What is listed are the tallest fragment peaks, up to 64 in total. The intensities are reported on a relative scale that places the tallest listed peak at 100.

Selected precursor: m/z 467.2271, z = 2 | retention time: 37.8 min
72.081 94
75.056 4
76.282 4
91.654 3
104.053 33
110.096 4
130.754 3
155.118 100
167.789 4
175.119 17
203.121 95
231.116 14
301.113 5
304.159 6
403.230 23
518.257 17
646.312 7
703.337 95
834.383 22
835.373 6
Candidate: VMGQDVER, 99%
Mods: none | Molecular formula: C37H64N12O14S | Share of listed intensity explained: 77% | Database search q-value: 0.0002 | Precursor neutral mass: 932.440 Da | Stretches of unproven order: none
Fragment assignments: 72.08 [immonium V]; 104.05 [immonium M]; 175.12 [y1]; 203.12 [a2]; 231.12 [b2]; 301.11 [internal GQD]; 304.16 [y2]; 403.23 [y3]; 518.26 [y4]; 646.31 [y5]; 703.34 [y6]; 834.38 [y7]

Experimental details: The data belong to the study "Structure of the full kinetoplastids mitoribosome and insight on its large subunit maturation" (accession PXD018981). Species listed for the study: Leishmania tarentolae and Trypanosoma cruzi cruzi. Protease for the digest: trypsin. The instrument used was Q Exactive.